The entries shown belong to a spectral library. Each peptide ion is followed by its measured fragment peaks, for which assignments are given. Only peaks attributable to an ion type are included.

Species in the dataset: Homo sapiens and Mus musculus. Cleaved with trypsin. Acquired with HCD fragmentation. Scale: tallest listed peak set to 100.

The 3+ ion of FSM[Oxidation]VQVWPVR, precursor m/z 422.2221
- 112.09|5 "immonium R-NH3"
- 120.08|39 "immonium F"
- 159.09|48 "immonium W"
- 169.13|10 "internal-PV-CO"
- 175.12|38 "y1+"
- 186.12|6 "y3++"
- 197.13|4 "internal-PV"
- 207.11|8 "a2+"
- 235.08|4 "internal-SM[Oxidation]"
- 274.19|6 "y2+"
- 353.23|5 "y3-H2O+"
- 354.21|8 "y3-NH3+"
- 371.24|100 "y3+"
- 382.14|9 "b3+"
- 481.22|8 "b4+"
- 545.27|7 "b5-CH4SO+"
- 557.32|9 "y4+"
- 609.27|4 "b5+"
- 644.35|7 "b6-CH4SO+"
ID confidence: 99%

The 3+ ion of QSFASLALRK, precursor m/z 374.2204
- 120.08|100 "immonium F"
- 129.10|8 "y1-H2O+"
- 130.09|5 "y1-NH3+"
- 147.11|6 "y1+"
- 198.09|8 "b2-H2O+"
- 199.07|8 "b2-NH3+"
- 244.17|17 "y4++"
- 286.19|4 "y2-NH3+"
- 300.71|15 "y5++"
- 303.21|7 "y2+"
- 344.23|24 "y6++"
- 345.16|8 "b3-H2O+"
- 368.22|10 "parent-H2O+++"
- 370.74|7 "y7-H2O++"
- 379.75|33 "y7++"
- 416.19|8 "b4-H2O+"
- 416.30|30 "y3+"
- 453.28|10 "y8++"
- 470.31|4 "y4-NH3+"
- 487.33|83 "y4+"
- 496.80|4 "y9++"
- 503.22|13 "b5-H2O+"
- 600.42|20 "y5+"
- 687.45|34 "y6+"
- 758.48|18 "y7+"
ID confidence: 99%

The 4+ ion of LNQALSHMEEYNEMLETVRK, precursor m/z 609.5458
- 110.07|12 "immonium H"
- 129.10|30 "y1-H2O+"
- 136.08|100 "immonium Y"
- 147.11|28 "y1+"
- 200.14|10 "a2+"
- 211.11|24 "b2-NH3+"
- 226.08|12 "internal-NE-H2O"
- 228.13|36 "b2+"
- 243.11|22 "internal-NQ"
- 244.09|14 "internal-NE"
- 278.11|9 "internal-YN"
- 356.19|12 "b3+"
- 373.23|16 "y6++"
- 503.33|45 "y4+"
- 605.05|12 "parent-H2O++++"
- 632.37|82 "y5+"
- 632.63|15 "y15+++"
- 694.00|10 "y17+++"
- 745.46|97 "y6+"
- 780.34|16 "b13++"
- 836.39|15 "y13++"
- 876.50|51 "y7+"
- 904.92|14 "y14++"
- 948.43|15 "y15++"
- 1004.97|9 "y16++"
- 1040.48|22 "y17++"
- 1119.59|15 "y9+"
ID confidence: 99%

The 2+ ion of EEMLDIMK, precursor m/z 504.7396
- 129.10|36 "y1-H2O+"
- 130.09|28 "y1-NH3+"
- 147.11|76 "y1+"
- 201.12|14 "internal-LD-CO"
- 217.14|24 "internal-ML-CO"
- 229.12|19 "internal-LD"
- 231.10|44 "a2+"
- 241.08|34 "b2-H2O+"
- 245.13|10 "internal-ML"
- 259.09|24 "b2+"
- 278.15|81 "y2+"
- 342.20|18 "internal-LDI"
- 360.16|45 "internal-MLD"
- 372.12|31 "b3-H2O+"
- 375.70|6 "y6++"
- 391.24|33 "y3+"
- 473.24|11 "internal-MLDI"
- 485.21|10 "b4-H2O+"
- 600.24|6 "b5-H2O+"
- 619.35|100 "y5+"
- 750.39|84 "y6+"
- 879.43|8 "y7+"
ID confidence: 99%